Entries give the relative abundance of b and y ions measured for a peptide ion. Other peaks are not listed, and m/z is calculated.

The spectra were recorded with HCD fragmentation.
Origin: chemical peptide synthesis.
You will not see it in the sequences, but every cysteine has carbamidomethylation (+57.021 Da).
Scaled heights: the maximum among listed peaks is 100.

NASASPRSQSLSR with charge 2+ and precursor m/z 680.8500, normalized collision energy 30
175.119 100 y1
186.087 64 b2
262.151 7 y2
273.119 13 b3
344.156 11 b4
465.759 21 y8^2
509.275 11 y9^2
544.794 9 y10^2
623.829 11 y12^2
677.358 13 y6
1099.549 25 b11
1186.581 54 b12

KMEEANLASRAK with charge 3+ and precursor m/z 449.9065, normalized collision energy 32
147.113 13 y1
218.150 2 y2
260.143 4 b2
266.664 6 y5^2
323.206 6 y6^2
374.251 4 y3
389.185 4 b3
415.746 2 y8^2
461.283 62 y4
480.267 2 y9^2
518.228 13 b4
532.320 100 y5
544.788 3 y10^2
589.265 20 b5
610.309 8 y11^2
645.404 22 y6
703.308 21 b6
759.447 10 y7
816.392 6 b7
830.484 8 y8
959.527 3 y9

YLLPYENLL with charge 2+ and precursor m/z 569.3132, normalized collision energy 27
132.102 72 y1
245.186 18 y2
277.155 100 b2
390.239 19 b3
487.292 7 b4
650.355 10 b5
748.388 48 y6
779.397 20 b6
861.472 13 y7
893.440 92 b7
1006.524 32 b8